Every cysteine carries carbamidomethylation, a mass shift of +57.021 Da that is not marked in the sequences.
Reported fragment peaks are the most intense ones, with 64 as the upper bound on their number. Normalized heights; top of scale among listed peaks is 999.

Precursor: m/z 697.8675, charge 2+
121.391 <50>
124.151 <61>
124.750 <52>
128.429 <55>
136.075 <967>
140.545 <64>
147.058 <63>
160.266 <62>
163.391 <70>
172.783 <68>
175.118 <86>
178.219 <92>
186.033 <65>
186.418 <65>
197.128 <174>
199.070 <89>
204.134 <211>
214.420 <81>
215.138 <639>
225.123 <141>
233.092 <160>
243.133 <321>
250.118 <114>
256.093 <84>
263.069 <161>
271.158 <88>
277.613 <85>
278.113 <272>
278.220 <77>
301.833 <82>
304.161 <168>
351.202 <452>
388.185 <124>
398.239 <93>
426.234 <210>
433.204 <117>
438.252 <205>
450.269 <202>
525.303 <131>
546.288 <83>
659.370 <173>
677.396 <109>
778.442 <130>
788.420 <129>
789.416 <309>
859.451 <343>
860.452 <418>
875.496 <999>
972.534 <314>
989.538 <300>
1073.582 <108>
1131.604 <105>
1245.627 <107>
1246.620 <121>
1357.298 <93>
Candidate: ELYNPTNLVFGK, almost certain, 99%
Modified residues: none
Chemical formula: C65H99N15O19
Monoisotopic mass: 1393.7242 Da
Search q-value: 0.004
Source protein: Iron-containing alcohol dehydrogenase (Fjoh_0760, A5FLW9)
Protein's organism: Flavobacterium johnsoniae
Cleavage: one end was not made by the enzyme
Order not fixed by the main ion series: E1-L2, N7-L8, G11-K12
Fragment assignments:
136.075,immonium Y
204.134,y2+
215.138,a2+
225.123,b2-H2O+
243.133,b2+
250.118,int. YN-CO
278.113,int. YN
351.202,y3+
388.185,b3-H2O+
426.234,int. PTNL
438.252,y8++
450.269,y4+
525.303,int. PTNLV
677.396,y6+
778.442,y7+
875.496,y8+
989.538,y9+

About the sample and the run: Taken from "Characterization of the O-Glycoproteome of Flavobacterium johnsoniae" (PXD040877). Sample organism: Flavobacterium johnsoniae UW101. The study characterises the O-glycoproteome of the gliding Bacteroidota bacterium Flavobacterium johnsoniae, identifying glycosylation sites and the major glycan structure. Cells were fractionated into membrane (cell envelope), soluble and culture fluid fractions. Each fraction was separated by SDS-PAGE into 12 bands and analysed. Digestion: trypsin. Mass spectrometer used: Orbitrap Fusion Lumos.